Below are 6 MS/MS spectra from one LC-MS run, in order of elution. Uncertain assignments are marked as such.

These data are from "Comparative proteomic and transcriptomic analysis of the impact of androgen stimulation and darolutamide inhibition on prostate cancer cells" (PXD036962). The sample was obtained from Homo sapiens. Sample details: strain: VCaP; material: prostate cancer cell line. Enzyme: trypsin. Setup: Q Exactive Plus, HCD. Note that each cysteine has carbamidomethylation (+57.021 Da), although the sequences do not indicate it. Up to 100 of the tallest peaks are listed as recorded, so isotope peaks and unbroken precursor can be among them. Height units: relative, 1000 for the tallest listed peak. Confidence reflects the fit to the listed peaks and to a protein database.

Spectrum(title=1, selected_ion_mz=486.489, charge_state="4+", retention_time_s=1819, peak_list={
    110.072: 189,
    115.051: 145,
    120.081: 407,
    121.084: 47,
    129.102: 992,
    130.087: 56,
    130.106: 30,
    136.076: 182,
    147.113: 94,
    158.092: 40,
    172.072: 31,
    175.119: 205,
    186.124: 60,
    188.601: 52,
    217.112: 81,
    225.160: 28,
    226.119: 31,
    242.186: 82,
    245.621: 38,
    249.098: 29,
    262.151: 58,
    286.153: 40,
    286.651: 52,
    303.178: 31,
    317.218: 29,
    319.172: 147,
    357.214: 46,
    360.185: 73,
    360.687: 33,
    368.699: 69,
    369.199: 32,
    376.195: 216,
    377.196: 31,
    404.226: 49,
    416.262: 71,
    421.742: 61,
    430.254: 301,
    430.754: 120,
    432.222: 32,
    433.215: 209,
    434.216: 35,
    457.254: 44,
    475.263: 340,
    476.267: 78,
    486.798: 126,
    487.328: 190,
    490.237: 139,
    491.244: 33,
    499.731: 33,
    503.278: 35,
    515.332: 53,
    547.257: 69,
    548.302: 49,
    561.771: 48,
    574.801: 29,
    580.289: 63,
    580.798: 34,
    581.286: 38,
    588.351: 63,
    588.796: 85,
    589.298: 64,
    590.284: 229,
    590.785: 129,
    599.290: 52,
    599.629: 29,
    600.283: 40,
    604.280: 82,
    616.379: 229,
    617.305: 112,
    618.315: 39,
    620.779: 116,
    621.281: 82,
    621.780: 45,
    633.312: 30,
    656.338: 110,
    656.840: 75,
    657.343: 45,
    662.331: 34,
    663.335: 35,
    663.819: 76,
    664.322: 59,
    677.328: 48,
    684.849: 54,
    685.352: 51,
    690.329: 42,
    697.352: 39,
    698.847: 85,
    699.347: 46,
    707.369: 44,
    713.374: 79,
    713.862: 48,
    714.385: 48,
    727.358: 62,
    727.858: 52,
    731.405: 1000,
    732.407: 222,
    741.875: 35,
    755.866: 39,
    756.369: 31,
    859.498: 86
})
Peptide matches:
- RAEPQGREAPGPAGGGGGGSR with a sodium ion in place of a proton (+21.982 Da); the site is not settled - 40%
Assigned peaks: 175.119 y1, 262.151 y2, 319.172 y3, 376.195 y4, 188.601 y4 2+, 433.215 y5, 217.112 y5 2+, 490.237 y6, 245.621 y6 2+, 547.257 y7, 604.280 b5, 698.847 b14 2+, 727.358 b15 2+, 755.866 b16 2+, 590.284 b20 3+, 158.092 y1-NH3, 633.312 y15-NH3 2+, 690.329 b14-NH3 2+, 172.072 GGG internal, 226.119 APG internal, 377.196 y4 iso1, 434.216 y5 iso1, 491.244 y6 iso1, 699.347 b14 2+ iso1, 727.858 b15 2+ iso1, 756.369 b16 2+ iso1

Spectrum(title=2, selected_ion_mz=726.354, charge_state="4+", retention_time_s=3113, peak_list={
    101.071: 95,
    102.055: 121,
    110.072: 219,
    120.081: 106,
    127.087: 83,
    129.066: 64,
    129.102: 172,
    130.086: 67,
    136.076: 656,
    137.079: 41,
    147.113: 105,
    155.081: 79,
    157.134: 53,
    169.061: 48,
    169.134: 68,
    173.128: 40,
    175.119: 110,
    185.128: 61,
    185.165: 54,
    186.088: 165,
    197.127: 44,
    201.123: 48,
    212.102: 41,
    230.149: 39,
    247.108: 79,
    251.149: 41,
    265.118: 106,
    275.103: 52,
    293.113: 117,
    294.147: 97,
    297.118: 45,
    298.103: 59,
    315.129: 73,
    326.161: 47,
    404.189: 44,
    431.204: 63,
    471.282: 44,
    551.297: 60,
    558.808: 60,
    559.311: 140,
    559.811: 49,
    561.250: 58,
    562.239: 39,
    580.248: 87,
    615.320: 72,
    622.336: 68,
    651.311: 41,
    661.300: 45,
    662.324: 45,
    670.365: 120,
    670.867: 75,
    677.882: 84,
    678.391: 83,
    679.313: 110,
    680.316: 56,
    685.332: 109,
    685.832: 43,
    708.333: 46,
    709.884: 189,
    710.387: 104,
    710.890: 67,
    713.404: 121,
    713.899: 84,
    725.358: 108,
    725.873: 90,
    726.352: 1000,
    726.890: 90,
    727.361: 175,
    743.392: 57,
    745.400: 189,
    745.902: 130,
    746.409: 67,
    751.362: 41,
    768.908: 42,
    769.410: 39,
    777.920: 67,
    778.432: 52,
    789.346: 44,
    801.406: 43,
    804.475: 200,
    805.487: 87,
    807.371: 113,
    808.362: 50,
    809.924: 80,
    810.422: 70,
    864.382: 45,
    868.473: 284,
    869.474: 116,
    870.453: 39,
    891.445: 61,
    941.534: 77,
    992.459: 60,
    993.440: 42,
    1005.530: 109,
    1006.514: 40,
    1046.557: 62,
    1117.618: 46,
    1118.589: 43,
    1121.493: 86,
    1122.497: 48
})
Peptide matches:
- LATM[+31.9898]MVQGQEYEAGGSVIHPLNLHM[+15.9949]K - 50%
- LATMM[+31.9898]VQGQEYEAGGSVIHPLNLHM[+15.9949]K - 40%
Assigned peaks for the first candidate: 147.113 y1, 294.147 y2, 431.204 y3, 868.473 y7, 1005.530 y8, 709.884 y13 2+, 745.400 y14 2+, 809.924 y15 2+, 891.445 y16 2+, 185.128 b2, 580.248 b5, 679.313 b6, 807.371 b7, 864.382 b8, 992.459 b9, 1121.493 b10, 129.102 y1-H2O, 130.086 y1-NH3, 230.149 y2-CH4SO, 804.475 y7-CH4SO, 941.534 y8-CH4SO, 551.297 y9-NH3 2+, 677.882 y13-CH4SO 2+, 713.404 y14-CH4SO 2+, 777.920 y15-CH4SO 2+, 801.406 y15-NH3 2+, 562.239 b5-H2O, 661.300 b6-H2O, 157.134 a2, 726.352 prec 4+, 186.088 AGG internal, 297.118 GQE-H2O internal, 315.129 GQE internal, 101.071 imm Q, 102.055 imm E, 110.072 imm H, 136.076 imm Y, 137.079 imm Y iso1, 680.316 b6 iso1, 710.387 y13 2+ iso1, 710.890 y13 2+ iso2, 713.899 y14-CH4SO 2+ iso1, 745.902 y14 2+ iso1, 746.409 y14 2+ iso2, 810.422 y15 2+ iso1, 869.474 y7 iso1, 1122.497 b10 iso1

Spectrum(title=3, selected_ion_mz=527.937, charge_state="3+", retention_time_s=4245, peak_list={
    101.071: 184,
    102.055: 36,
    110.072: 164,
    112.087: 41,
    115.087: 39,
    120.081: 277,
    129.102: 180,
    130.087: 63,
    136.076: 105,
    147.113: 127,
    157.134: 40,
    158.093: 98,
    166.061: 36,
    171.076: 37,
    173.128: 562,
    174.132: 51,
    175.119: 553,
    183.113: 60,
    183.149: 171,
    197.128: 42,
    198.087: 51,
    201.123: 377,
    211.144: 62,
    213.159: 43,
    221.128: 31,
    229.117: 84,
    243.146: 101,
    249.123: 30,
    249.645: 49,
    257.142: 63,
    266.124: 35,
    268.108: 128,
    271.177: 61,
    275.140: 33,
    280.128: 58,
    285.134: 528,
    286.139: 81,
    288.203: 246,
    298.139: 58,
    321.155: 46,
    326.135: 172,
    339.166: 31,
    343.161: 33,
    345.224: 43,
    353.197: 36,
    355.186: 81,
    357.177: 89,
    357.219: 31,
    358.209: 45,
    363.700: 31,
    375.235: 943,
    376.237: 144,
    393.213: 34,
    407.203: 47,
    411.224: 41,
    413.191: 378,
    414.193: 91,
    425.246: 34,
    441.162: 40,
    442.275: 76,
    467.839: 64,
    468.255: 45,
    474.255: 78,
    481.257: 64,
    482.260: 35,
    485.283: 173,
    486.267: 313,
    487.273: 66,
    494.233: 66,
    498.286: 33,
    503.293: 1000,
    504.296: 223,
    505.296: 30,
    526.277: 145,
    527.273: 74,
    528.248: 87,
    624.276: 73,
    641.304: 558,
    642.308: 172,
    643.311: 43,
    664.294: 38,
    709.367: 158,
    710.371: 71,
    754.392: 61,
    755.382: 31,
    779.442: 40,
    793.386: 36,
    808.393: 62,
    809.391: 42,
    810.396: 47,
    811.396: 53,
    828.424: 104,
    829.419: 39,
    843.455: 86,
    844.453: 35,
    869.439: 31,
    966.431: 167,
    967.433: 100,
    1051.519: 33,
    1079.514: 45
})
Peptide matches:
- FHQLDID[-18.0106]DLQSIR - 45%
- FHQLDIDD[-18.0106]LQSIR - 45%
Assigned peaks for the first candidate: 175.119 y1, 288.203 y2, 375.235 y3, 503.293 y4, 828.424 y7, 285.134 b2, 413.191 b3, 526.277 b4, 641.304 b5, 321.155 b5 2+, 754.392 b6, 966.431 b8, 1079.514 b9, 158.093 y1-NH3, 271.177 y2-NH3, 358.209 y3-NH3, 485.283 y4-H2O, 486.267 y4-NH3, 243.146 y4-H2O 2+, 811.396 y7-NH3, 624.276 b5-NH3, 257.142 a2, 1051.519 a9, 173.128 SI-CO internal, 183.113 SI-H2O internal, 201.123 SI internal, 229.117 LD internal, 266.124 HQ internal, 326.135 DID[-18.0106] internal, 357.177 QLD internal, 441.162 DID[-18.0106]D internal, 494.233 HQLD internal, 101.071 imm Q, 110.072 imm H, 112.087 imm R-NH3, 120.081 imm F, 174.132 SI-CO internal iso1, 286.139 b2 iso1, 376.237 y3 iso1, 414.193 b3 iso1, 487.273 y4-NH3 iso1, 504.296 y4 iso1, 505.296 y4 iso2, 642.308 b5 iso1, 643.311 b5 iso2, 967.433 b8 iso1

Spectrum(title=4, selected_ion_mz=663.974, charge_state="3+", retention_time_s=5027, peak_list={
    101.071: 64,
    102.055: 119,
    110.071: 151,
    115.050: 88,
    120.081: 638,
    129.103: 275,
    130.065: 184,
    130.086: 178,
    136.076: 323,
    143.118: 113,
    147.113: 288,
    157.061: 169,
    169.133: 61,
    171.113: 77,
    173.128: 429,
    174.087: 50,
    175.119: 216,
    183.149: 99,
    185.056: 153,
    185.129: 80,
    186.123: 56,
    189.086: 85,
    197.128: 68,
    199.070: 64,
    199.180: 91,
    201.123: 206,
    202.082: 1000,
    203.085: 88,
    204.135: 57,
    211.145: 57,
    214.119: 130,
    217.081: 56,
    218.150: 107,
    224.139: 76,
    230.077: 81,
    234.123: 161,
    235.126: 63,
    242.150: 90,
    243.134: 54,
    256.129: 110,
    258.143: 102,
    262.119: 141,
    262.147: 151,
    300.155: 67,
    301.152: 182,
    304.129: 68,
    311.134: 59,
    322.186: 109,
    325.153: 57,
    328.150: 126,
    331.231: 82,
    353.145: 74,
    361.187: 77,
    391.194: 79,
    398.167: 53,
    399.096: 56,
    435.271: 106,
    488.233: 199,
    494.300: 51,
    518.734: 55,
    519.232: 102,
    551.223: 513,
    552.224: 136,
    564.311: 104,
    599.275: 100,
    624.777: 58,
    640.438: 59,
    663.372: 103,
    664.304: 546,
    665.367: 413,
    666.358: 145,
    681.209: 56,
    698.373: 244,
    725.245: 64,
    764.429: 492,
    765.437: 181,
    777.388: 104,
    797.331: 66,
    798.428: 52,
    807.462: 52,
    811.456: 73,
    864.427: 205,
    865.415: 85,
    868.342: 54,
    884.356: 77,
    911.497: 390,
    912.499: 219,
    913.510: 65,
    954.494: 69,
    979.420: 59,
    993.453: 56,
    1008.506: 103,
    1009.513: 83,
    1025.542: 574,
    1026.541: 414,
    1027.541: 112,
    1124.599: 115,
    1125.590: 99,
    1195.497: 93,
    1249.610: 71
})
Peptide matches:
- NN[+0.9840]DALHMSLESLICESR - 55%
- N[+0.9840]NDALHMSLESLICESR - 45%
Assigned peaks for the first candidate: 175.119 y1, 262.147 y2, 391.194 y3, 551.223 y4, 777.388 y6, 864.427 y7, 993.453 y8, 230.077 b2, 797.331 b7, 884.356 b8, 488.233 y8-H2O 2+, 979.420 b9-H2O, 1195.497 b11-H2O, 202.082 a2, 300.155 DAL internal, 322.186 ALH internal, 102.055 imm E, 110.071 imm H, 203.085 a2 iso1, 552.224 y4 iso1

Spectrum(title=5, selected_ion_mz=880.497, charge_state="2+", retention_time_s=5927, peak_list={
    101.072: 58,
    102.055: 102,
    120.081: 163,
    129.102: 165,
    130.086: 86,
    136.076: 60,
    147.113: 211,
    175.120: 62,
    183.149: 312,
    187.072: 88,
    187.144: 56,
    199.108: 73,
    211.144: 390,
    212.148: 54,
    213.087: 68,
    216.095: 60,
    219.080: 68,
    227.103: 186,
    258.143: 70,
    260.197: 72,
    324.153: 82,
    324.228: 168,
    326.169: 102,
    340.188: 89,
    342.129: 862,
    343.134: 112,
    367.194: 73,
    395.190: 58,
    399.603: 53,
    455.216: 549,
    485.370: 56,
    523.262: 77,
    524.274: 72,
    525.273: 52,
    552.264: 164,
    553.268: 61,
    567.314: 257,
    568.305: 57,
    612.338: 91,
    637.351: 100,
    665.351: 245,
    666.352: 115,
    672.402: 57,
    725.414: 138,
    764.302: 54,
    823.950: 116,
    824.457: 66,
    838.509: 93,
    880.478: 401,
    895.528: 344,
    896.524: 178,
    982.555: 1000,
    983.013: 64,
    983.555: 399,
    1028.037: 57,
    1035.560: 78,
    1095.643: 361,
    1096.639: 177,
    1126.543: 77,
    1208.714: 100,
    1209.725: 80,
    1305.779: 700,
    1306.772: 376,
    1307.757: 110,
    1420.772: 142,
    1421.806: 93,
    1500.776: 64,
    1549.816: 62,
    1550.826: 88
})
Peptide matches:
- LPEDPLLSGLLD[-18.0106]SPALK - 75%
- LPEDPLLSGLLDS[-18.0106]PALK - 15%
Assigned peaks for the first candidate: 147.113 y1, 260.197 y2, 612.338 y6, 725.414 y7, 838.509 y8, 895.528 y9, 982.555 y10, 1095.643 y11, 1208.714 y12, 1305.779 y13, 823.950 y16 2+, 211.144 b2, 340.188 b3, 455.216 b4, 552.264 b5, 665.351 b6, 1035.560 b10, 1500.776 b15, 129.102 y1-H2O, 130.086 y1-NH3, 183.149 a2, 524.274 a5, 199.108 PE-CO internal, 213.087 DP internal, 227.103 PE internal, 258.143 LSG internal, 324.228 PLL internal, 326.169 DPL internal, 342.129 PED internal, 395.190 LD[-18.0106]SP internal, 102.055 imm E, 212.148 b2 iso1, 343.134 PED internal iso1, 525.273 a5 iso1, 553.268 b5 iso1, 666.352 b6 iso1, 824.457 y16 2+ iso1, 896.524 y9 iso1, 983.555 y10 iso1, 1096.639 y11 iso1, 1209.725 y12 iso1, 1306.772 y13 iso1

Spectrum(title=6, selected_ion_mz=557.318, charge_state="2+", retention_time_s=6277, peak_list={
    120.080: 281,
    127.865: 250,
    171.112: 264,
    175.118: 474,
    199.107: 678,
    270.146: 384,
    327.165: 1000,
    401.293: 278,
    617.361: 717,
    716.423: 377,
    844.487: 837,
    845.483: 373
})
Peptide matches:
- [+27.9949]-GLAGAVSELLR - 90%
Assigned peaks: 175.118 y1, 617.361 y5, 716.423 y6, 844.487 y8, 199.107 b2, 270.146 b3, 327.165 b4, 171.112 a2, 845.483 y8 iso1